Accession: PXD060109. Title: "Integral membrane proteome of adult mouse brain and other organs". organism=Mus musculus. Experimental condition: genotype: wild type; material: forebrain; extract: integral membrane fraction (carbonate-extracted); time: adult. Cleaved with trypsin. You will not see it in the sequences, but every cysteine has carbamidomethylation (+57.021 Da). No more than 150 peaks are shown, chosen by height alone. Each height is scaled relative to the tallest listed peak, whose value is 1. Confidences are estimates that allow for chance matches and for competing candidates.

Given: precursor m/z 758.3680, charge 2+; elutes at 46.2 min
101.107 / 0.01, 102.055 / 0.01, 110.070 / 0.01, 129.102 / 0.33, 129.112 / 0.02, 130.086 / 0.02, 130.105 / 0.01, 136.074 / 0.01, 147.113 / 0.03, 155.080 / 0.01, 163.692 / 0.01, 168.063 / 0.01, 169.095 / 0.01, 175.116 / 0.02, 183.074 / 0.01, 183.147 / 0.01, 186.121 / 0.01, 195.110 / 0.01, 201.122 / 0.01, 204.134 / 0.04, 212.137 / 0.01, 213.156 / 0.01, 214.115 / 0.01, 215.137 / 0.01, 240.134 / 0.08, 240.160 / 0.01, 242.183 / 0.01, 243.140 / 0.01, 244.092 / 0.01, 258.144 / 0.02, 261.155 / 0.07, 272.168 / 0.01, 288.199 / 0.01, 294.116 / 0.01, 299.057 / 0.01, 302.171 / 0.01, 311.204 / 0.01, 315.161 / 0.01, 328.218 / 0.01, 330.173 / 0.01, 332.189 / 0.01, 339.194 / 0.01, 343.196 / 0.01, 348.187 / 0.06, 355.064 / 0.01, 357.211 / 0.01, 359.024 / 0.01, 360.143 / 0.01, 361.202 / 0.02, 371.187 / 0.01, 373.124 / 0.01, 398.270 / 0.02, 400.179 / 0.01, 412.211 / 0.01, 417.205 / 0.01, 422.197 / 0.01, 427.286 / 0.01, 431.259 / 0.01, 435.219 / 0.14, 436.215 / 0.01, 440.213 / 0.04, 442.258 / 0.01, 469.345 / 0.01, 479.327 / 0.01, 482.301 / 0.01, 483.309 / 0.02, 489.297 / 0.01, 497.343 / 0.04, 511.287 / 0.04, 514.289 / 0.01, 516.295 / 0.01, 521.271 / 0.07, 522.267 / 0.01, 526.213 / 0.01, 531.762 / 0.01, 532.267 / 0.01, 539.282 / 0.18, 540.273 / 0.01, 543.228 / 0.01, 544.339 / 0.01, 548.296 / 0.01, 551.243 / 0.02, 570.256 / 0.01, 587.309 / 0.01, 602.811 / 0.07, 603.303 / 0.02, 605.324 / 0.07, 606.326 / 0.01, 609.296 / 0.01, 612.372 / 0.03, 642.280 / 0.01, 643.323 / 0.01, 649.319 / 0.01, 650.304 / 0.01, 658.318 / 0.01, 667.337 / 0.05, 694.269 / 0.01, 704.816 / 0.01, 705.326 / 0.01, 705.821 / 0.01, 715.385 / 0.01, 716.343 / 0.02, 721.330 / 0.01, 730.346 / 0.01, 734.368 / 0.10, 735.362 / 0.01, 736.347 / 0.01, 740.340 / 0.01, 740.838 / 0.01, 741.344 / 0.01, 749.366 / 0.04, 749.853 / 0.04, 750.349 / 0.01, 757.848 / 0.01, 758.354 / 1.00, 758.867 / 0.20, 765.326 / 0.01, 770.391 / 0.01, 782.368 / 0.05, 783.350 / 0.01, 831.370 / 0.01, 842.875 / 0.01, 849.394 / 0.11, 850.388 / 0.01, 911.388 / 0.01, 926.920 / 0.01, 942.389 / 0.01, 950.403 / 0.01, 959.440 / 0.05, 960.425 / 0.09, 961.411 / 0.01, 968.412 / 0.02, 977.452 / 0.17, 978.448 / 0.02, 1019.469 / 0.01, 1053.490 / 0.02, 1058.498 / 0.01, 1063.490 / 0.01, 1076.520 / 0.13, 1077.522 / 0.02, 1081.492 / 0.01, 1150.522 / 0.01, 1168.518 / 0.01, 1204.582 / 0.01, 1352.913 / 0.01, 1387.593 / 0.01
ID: [-17.0265]-QAEKVQDEGISSGGK
Est. probability: 0.99
Mods: cyclisation to pyroglutamate on the N-terminus
Elemental formula: C62H102N18O26
Calculated monoisotopic mass: 1514.7213 Da
Precursor error: +0.1 ppm
Intensity explained: 51%
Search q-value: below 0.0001
Source protein: Reticulon-3 (Rtn3, Q9ES97)
Organism: Mus musculus
Order not fixed by the main ion series: Q1-A2, G9-I10
Explained peaks: immonium K = 101.107 | immonium E = 102.055 | y1-H2O = 129.102 | y1-NH3 = 130.086 | y1-H2O 13C = 130.105 | y1 = 147.113 | a2 = 155.080 | b2 = 183.074 | internal-IS = 201.122 | y2 = 204.134 | internal-EK-H2O = 240.134 | internal-QD = 244.092 | internal-EK = 258.144 | y3 = 261.155 | y4-H2O = 330.173 | y4 = 348.187 | internal-EKV = 357.211 | y5-H2O = 417.205 | y5 = 435.219 | b4 = 440.213 | a5 = 511.287 | b5-H2O = 521.271 | b5 = 539.282 | y7-H2O = 587.309 | y12++ = 602.811 | y7 = 605.324 | y7 13C = 606.326 | b6 = 667.337 | y8 = 734.368 | precursor-H2O++ = 749.366 | precursor-NH3++ = 749.853 | precursor-NH3++ 13C = 750.349 | b7 = 782.368 | y9 = 849.394 | y10-H2O = 959.440 | y10-NH3 = 960.425 | y10 = 977.452 | y10 13C = 978.448 | y11 = 1076.520 | y11 13C = 1077.522